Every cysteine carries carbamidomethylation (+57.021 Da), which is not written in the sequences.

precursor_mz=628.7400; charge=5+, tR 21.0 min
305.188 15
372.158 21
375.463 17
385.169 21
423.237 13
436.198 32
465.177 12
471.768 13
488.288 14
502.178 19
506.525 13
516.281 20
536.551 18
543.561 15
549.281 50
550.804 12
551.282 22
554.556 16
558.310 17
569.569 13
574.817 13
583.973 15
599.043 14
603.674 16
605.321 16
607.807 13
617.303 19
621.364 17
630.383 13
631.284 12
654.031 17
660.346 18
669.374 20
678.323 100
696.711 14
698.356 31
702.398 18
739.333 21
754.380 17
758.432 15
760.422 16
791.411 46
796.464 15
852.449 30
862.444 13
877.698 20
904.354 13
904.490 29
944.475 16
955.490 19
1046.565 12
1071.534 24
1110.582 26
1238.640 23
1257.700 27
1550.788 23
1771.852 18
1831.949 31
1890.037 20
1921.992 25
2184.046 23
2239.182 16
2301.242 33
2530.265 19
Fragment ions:
  436.20 y3
  549.28 y4
  678.32 y5
  791.41 y6
  904.49 y7
  2530.27 y21
  1890.04 b17
  955.49 b25^3
  617.30 y10-NH3^2
Interpretation: VTIKPAPETEKRPQDAKNTMILEICTR
Certainty: highly likely
Molecular formula: C134H231N39O43S2; Calculated monoisotopic mass: 3138.6529 Da; Mass error: +3.4 ppm; Backbone bonds with an ion: 8 of 26; Observed mass: 3138.664 Da; Order taken from the database: V1-A6, P7-K17, N18-M20, T26-R27

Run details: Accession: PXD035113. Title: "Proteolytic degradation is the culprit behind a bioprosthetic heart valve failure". The sample is from Homo sapiens. The protease here was trypsin. Recorded on maXis.